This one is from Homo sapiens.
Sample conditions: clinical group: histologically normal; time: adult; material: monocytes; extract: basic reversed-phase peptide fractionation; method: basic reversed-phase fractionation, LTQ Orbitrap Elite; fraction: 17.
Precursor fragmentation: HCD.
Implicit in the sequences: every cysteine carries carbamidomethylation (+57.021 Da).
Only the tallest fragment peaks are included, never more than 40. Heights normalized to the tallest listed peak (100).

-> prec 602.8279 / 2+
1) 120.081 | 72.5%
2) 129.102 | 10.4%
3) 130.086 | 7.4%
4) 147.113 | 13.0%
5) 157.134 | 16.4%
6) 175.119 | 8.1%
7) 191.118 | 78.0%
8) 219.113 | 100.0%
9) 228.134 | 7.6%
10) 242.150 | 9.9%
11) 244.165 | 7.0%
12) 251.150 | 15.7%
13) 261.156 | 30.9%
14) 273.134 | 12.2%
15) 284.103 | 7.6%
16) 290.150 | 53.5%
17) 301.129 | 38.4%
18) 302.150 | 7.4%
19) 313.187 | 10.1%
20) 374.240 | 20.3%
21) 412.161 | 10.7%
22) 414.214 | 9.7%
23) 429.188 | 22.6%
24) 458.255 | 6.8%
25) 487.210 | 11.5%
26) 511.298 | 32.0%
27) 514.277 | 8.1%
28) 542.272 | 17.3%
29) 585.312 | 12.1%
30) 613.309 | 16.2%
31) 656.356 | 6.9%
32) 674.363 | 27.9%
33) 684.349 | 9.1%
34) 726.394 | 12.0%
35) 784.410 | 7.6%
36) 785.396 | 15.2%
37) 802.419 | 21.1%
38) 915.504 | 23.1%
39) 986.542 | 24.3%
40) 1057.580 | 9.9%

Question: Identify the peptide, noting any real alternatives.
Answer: FAALQYHINK (prob. 0.99)

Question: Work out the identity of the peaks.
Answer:
- b2, 219.113
- a2, 191.118
- Imm-F, 120.081
- b3, 290.150
- YH internal, 301.129
- y4, 511.298
- y2, 261.156
- y5, 674.363
- y8, 986.542
- y7, 915.504
- QYH internal, 429.188
- y6, 802.419
- y3, 374.240
- LQYH internal, 542.272
- HI internal, 251.150
- y6-17, 785.396
- y1, 147.113
- YH-28 internal, 273.134
- y1-18, 129.102
- ALQ internal, 313.187
- LQ internal, 242.150
- y9, 1057.580
- YHI internal, 414.214
- IN internal, 228.134
- y1-17, 130.086
- y7^2, 458.255